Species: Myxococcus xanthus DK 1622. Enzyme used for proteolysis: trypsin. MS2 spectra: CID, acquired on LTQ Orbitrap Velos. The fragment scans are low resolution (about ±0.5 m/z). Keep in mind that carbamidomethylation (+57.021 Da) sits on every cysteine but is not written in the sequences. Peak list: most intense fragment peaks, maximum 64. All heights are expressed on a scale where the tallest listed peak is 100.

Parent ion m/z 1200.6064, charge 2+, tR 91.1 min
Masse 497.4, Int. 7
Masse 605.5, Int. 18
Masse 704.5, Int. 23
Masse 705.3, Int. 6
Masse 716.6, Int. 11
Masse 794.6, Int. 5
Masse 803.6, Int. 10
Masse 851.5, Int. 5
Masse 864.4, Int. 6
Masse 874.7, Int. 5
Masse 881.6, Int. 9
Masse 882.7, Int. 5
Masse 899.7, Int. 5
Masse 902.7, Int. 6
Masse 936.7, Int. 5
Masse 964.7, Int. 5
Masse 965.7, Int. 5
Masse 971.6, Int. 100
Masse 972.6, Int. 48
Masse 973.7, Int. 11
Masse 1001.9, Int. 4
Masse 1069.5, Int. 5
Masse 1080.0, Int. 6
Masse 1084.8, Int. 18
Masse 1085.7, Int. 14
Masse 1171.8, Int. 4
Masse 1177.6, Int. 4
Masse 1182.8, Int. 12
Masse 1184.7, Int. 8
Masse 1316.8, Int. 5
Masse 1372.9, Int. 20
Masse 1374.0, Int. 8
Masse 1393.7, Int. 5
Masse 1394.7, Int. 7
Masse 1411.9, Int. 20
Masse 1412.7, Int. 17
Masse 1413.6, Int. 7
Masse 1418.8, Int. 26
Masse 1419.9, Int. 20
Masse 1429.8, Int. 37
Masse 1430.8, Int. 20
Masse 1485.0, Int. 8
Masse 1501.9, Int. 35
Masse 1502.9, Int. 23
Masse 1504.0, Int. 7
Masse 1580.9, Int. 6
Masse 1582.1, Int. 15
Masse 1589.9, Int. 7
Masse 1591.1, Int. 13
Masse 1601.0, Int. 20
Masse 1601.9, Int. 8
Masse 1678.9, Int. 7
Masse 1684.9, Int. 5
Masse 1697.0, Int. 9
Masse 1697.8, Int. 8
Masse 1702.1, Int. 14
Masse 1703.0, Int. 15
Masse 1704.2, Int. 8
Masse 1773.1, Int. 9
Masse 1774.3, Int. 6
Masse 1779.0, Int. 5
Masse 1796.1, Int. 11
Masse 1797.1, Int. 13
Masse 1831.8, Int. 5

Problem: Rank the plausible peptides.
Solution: EVDNGLATVECQLPAVVTTDLR (confidence 99%)

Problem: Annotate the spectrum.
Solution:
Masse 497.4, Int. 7 b5-H2O
Masse 605.5, Int. 18 y5
Masse 704.5, Int. 23 y6
Masse 705.3, Int. 6 n/a
Masse 716.6, Int. 11 n/a
Masse 794.6, Int. 5 n/a
Masse 803.6, Int. 10 y7
Masse 851.5, Int. 5 y15(2+)
Masse 864.4, Int. 6 n/a
Masse 874.7, Int. 5 y8
Masse 881.6, Int. 9 b9-H2O
Masse 882.7, Int. 5 b9-H2O iso1
Masse 899.7, Int. 5 b9
Masse 902.7, Int. 6 n/a
Masse 936.7, Int. 5 n/a
Masse 964.7, Int. 5 n/a
Masse 965.7, Int. 5 n/a
Masse 971.6, Int. 100 y9
Masse 972.6, Int. 48 y9 iso1
Masse 973.7, Int. 11 n/a
Masse 1001.9, Int. 4 n/a
Masse 1069.5, Int. 5 n/a
Masse 1080.0, Int. 6 n/a
Masse 1084.8, Int. 18 y10
Masse 1085.7, Int. 14 y10 iso1
Masse 1171.8, Int. 4 n/a
Masse 1177.6, Int. 4 n/a
Masse 1182.8, Int. 12 n/a
Masse 1184.7, Int. 8 n/a
Masse 1316.8, Int. 5 b12
Masse 1372.9, Int. 20 y12
Masse 1374.0, Int. 8 y12 iso1
Masse 1393.7, Int. 5 n/a
Masse 1394.7, Int. 7 n/a
Masse 1411.9, Int. 20 b13-H2O
Masse 1412.7, Int. 17 n/a
Masse 1413.6, Int. 7 n/a
Masse 1418.8, Int. 26 n/a
Masse 1419.9, Int. 20 n/a
Masse 1429.8, Int. 37 b13
Masse 1430.8, Int. 20 b13 iso1
Masse 1485.0, Int. 8 n/a
Masse 1501.9, Int. 35 y13
Masse 1502.9, Int. 23 y13 iso1
Masse 1504.0, Int. 7 n/a
Masse 1580.9, Int. 6 b15-NH3
Masse 1582.1, Int. 15 n/a
Masse 1589.9, Int. 7 n/a
Masse 1591.1, Int. 13 n/a
Masse 1601.0, Int. 20 y14
Masse 1601.9, Int. 8 y14 iso1
Masse 1678.9, Int. 7 b16-H2O
Masse 1684.9, Int. 5 y15-NH3
Masse 1697.0, Int. 9 b16
Masse 1697.8, Int. 8 b16 iso1
Masse 1702.1, Int. 14 y15
Masse 1703.0, Int. 15 y15 iso1
Masse 1704.2, Int. 8 n/a
Masse 1773.1, Int. 9 y16
Masse 1774.3, Int. 6 n/a
Masse 1779.0, Int. 5 b17-NH3
Masse 1796.1, Int. 11 b17
Masse 1797.1, Int. 13 b17 iso1
Masse 1831.8, Int. 5 n/a